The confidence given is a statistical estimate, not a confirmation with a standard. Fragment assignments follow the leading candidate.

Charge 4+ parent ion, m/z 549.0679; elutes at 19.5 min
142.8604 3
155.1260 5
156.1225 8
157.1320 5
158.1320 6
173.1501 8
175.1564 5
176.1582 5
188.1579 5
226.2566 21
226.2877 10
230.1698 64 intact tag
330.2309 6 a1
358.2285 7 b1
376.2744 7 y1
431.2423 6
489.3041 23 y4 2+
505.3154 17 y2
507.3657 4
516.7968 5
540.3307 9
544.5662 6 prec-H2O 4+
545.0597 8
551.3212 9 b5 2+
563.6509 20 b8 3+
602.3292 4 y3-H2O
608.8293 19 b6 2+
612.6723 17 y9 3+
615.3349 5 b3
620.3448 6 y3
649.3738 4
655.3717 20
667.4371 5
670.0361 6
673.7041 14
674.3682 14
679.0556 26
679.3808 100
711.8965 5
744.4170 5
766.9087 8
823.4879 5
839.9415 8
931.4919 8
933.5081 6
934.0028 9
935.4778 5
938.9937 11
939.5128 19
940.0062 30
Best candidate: (tmt)-QQEK(tmt)EDK(tmt)DEK(tmt)
Reliability: near certain, 99%
Molecular formula: C83[13C]16H165N19[15N]4O31
Precursor error: -1.6 ppm
Explained intensity: 33%
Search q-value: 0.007
Protein: Proteasome activator complex subunit 1 (PSME1, Q06323)
Position in protein: 80-89
Observed mass: 2192.242 Da
Stretches of unproven order: Q2-E3, K4-E5

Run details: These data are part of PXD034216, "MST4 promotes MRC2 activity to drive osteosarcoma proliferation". Sample source (organism): Homo sapiens. Digestion enzyme: trypsin. Peptides were fragmented with HCD and the spectra were recorded on Orbitrap Fusion.